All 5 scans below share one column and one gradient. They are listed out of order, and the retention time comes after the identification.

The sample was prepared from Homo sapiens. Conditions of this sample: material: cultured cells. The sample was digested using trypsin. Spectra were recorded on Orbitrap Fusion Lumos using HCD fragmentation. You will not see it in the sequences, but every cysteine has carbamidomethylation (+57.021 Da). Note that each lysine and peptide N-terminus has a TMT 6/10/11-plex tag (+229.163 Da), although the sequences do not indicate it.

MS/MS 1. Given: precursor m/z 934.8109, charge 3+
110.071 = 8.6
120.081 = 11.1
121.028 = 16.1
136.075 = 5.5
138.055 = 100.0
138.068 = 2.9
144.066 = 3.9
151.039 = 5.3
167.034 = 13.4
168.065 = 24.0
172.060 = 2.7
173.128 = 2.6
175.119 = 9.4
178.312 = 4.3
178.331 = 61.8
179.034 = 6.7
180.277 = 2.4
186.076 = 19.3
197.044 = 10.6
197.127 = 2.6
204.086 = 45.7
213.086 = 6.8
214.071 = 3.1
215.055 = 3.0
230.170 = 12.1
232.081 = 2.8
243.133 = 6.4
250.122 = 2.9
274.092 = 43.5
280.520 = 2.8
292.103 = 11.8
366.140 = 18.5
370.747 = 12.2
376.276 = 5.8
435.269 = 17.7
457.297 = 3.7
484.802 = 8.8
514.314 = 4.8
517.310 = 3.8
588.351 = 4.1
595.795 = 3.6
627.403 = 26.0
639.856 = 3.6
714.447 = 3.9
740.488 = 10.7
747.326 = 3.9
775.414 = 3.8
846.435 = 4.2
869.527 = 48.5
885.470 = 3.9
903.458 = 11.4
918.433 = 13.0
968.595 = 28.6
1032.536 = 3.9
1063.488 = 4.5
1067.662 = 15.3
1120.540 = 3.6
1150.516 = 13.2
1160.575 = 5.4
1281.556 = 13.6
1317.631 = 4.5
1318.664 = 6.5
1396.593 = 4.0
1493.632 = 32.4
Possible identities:
1. AGVGLLEVVLEPDMSCGEEAATAVR (prob. 99%)
Peak labels:
y1 +R	175.119
y5	517.310
y6 +A	588.351
y8 +EE	846.435
y9 +G	903.458
y10 +C	1063.488
y11 +S	1150.516
y12 +M	1281.556
y13 +D	1396.593
y14 +P	1493.632
y14++	747.326
b3 +AGV	457.297
b4 +G	514.314
b5 +L	627.403
b6 +L	740.488
b7 +E	869.527
b8 +V	968.595
b9 +V	1067.662
cleaved tag	230.170
tR = 101.6 min

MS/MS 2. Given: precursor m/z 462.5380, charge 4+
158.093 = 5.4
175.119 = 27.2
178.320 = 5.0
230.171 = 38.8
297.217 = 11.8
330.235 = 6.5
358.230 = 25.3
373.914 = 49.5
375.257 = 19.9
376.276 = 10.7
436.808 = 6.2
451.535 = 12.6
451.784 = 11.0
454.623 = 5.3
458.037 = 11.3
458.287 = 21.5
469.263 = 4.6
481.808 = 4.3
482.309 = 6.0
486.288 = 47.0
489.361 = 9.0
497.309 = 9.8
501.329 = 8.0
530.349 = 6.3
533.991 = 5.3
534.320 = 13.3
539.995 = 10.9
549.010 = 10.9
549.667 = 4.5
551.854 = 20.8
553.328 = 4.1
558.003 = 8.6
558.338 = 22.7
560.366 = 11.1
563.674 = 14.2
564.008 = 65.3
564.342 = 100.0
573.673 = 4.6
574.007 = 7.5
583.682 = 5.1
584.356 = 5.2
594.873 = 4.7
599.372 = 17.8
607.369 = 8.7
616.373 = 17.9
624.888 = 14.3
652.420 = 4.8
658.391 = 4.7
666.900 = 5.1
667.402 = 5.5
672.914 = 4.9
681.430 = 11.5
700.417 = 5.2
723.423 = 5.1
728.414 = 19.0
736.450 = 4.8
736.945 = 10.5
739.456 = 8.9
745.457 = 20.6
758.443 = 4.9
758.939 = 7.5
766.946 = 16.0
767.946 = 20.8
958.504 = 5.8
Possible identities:
1. QQLETEKKR (prob. 99%)
Peak labels:
y1 +R	175.119
y3+++ +KK	297.217
y5++ +TE	560.366
y5+++	373.914
y6++ +E	624.888
y7++ +L	681.430
y7+++	454.623
y8++ +Q	745.457
y8+++	497.309
b1 +Q	358.230
b2 +Q	486.288
b3 +L	599.372
b4 +E	728.414
b6 +TE	958.504
b7++ +K	658.391
y1-NH3	158.093
y3-NH3++	436.808
y4-NH3++	501.329
y5-NH3++	551.854
y6-NH3++	616.373
y7-NH3++	672.914
y8-H2O++	736.450
y8-NH3++	736.945
b2-NH3	469.263
a1	330.235
a4	700.417
precursor-H2O++++	458.037
precursor-NH3++++	458.287
cleaved tag	230.171
tR = 25.0 min

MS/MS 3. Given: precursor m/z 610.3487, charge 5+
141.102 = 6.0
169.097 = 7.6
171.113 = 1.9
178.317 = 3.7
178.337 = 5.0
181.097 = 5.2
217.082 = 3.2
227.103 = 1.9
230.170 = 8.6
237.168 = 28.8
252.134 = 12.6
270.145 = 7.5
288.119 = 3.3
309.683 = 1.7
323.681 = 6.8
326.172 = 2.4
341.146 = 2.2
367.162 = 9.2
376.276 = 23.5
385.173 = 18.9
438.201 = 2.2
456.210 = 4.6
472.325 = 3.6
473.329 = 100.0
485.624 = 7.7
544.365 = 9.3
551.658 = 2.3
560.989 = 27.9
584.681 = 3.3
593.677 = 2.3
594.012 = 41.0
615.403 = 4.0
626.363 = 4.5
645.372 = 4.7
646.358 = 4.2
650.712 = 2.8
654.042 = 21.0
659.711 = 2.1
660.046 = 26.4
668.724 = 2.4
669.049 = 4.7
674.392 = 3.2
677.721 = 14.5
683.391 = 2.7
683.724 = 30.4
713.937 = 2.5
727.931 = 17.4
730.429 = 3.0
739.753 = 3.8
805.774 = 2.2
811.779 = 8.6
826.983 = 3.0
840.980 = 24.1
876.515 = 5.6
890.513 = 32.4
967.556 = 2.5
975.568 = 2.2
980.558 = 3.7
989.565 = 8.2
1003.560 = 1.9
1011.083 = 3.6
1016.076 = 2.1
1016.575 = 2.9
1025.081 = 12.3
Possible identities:
1. RMEPPASKVPEVPTAPATDAAPK (prob. 99%)
Peak labels:
y1 +K	376.276
y2 +P	473.329
y2++	237.168
y3 +A	544.365
y4 +A	615.403
y5 +D	730.429
b3 +RME	646.358
b3++	323.681
b9++	727.931
b9+++	485.624
b11++ +PE	840.980
b11+++	560.989
b12++ +V	890.513
b12+++	594.012
b13+++ +P	626.363
b14++ +T	989.565
b14+++	660.046
b15++ +A	1025.081
b15+++	683.724
b17+++ +PA	739.753
b19+++ +TD	811.779
b14-H2O++	980.558
b15-H2O++	1016.076
b15-NH3++	1016.575
int. PA-CO	141.102
int. PA	169.097
int. TD	217.082
int. EP	227.103
int. PTA-H2O	252.134
int. PTA	270.145
int. ATD	288.119
int. VPE	326.172
int. PATD	385.173
int. PATDA	456.210
cleaved tag	230.170
tR = 50.7 min

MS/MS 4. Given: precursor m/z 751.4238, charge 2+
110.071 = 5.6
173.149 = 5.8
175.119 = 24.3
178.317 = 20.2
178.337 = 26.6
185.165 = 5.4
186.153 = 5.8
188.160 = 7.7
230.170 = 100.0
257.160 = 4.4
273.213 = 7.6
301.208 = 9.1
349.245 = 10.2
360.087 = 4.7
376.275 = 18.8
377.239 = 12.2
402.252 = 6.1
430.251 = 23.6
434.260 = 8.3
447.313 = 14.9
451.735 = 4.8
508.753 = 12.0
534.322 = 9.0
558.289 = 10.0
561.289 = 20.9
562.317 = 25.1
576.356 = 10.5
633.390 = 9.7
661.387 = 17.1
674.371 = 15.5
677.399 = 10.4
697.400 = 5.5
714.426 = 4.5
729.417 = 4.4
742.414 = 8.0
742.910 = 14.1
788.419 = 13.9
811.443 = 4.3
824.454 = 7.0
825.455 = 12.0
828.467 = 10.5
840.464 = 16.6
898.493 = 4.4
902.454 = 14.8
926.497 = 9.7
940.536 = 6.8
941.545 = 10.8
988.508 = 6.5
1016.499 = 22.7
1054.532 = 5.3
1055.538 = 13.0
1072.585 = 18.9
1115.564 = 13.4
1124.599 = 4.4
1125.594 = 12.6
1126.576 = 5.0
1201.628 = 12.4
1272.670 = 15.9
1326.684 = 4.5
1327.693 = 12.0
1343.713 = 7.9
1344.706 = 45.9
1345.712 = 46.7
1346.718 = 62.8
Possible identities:
1. AEMINNNVIVR (prob. 99%)
Peak labels:
y1 +R	175.119
y6	714.426
y7 +N	828.467
y8 +I	941.545
y9 +M	1072.585
y10 +E	1201.628
b1 +A	301.208
b2 +E	430.251
b3 +M	561.289
b4 +I	674.371
b5 +N	788.419
b6 +N	902.454
b7 +N	1016.499
b8 +V	1115.564
y2-NH3	257.160
y6-NH3	697.400
y7-NH3	811.443
a1	273.213
a2	402.252
a7	988.508
precursor-H2O++	742.414
precursor-NH3++	742.910
cleaved tag	230.170
Probably co-isolated: FGQVYTEAK (2+), giving y1 376.275, b2 434.260, y2 447.313, b3 562.317, y3 576.356, b4 661.387, y4 677.399, y5 840.464, b7 1054.532
tR = 48.5 min

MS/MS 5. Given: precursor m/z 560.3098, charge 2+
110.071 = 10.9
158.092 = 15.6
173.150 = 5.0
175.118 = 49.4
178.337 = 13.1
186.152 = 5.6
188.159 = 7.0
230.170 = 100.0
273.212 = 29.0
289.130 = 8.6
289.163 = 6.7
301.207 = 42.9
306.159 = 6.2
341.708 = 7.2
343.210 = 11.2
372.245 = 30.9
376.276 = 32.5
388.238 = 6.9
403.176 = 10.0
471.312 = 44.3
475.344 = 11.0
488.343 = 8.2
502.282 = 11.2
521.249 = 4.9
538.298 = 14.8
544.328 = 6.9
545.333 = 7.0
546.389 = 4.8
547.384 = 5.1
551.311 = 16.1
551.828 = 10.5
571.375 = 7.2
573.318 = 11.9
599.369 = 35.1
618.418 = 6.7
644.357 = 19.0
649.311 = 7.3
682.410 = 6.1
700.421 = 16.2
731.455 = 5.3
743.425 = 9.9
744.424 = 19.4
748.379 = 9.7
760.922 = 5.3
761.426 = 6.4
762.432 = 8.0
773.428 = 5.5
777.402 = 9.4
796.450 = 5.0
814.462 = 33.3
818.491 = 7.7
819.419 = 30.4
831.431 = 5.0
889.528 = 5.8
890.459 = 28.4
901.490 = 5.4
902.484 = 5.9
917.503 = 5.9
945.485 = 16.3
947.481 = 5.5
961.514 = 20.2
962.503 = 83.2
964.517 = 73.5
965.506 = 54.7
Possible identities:
1. AAVQTNMR (prob. 99%)
Peak labels:
y1 +R	175.118
y2 +M	306.159
y4 +TN	521.249
y5 +Q	649.311
y6 +V	748.379
y7 +A	819.419
b1 +A	301.207
b2 +A	372.245
b3 +V	471.312
b4 +Q	599.369
b5 +T	700.421
b6 +N	814.462
y1-NH3	158.092
y2-NH3	289.130
y3-NH3	403.176
b5-H2O	682.410
b6-H2O	796.450
a1	273.212
a4	571.375
precursor-H2O++	551.311
cleaved tag	230.170
Probably co-isolated: ASNAAVK (2+), giving y1 376.276, b2 388.238, y2 475.344, b3 502.282, b4 573.318, b5 644.357, b6 743.425, y6 818.491
tR = 24.0 min